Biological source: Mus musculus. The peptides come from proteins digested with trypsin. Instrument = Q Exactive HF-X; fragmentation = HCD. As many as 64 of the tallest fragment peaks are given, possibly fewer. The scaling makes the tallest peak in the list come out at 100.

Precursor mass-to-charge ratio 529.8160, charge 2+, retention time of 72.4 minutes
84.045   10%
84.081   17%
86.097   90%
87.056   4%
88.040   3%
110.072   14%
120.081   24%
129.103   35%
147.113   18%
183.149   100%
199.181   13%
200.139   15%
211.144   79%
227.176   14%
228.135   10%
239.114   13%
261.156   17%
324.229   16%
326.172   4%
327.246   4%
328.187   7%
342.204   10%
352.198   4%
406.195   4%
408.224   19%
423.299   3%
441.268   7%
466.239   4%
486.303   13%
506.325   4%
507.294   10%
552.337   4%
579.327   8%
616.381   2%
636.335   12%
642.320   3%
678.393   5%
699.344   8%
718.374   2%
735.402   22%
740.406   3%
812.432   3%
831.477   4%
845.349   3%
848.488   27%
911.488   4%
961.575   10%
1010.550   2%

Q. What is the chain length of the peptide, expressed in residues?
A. Peptide length = 9 residues.

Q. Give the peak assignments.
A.
imm(E-H2O)	84.045
imm(K-NH3)	84.081
imm(L/I)	86.097
imm(N)	87.056
imm(F)	120.081
y1-H2O	129.103
y1	147.113
a2	183.149
internal LI-CO	199.181
b2	211.144
internal LI	227.176
y2	261.156
b3	324.229
internal VEV	328.187
internal IVE	342.204
y3	408.224
b4	423.299
internal IVEV	441.268
y4	507.294
b5	552.337
y5	636.335
y6-NH3	718.374
y6	735.402
y7	848.488
y8	961.575

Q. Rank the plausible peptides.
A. PLIVEVFNK
Estimated confidence: 99%
Next best: none

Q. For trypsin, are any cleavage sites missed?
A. No.

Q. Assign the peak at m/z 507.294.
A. For m/z 507.294, the assignment is y4: the last 4 residues (VFNK), charge 1+.

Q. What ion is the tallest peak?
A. The peak at m/z 183.149 is assigned to a2, which represents the first 2 residues (PL), charge 1+, minus CO.